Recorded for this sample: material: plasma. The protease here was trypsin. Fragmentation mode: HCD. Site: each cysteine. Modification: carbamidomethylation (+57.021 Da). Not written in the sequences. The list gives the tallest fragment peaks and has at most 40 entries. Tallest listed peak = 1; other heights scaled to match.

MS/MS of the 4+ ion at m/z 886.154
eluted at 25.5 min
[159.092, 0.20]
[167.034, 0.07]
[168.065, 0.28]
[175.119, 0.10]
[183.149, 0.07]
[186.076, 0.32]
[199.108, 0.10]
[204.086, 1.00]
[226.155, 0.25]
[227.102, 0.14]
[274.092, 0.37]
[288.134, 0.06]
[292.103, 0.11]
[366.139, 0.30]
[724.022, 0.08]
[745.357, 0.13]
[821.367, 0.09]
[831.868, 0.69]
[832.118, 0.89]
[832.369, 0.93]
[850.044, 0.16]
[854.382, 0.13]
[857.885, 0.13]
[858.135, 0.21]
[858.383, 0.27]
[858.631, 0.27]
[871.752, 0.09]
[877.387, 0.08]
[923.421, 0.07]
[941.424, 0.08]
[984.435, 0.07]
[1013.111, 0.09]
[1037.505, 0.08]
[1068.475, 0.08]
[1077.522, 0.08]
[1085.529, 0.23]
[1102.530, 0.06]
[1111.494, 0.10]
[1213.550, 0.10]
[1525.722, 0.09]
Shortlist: {"LPECEADDGCPKPPEIAHGYVEHSVRYQCK": "uncertain, 60%", "something else": "uncertain, 40%"}
Assigned peaks: a2 = 183.149, y18+++ = 724.022, y29++++ = 857.885, y29++++ isotope = 858.135, y29++++ 2nd isotope = 858.383, y29++++ 3rd isotope = 858.631, y8 = 1077.522, y18++ = 1085.529, y12 = 1525.722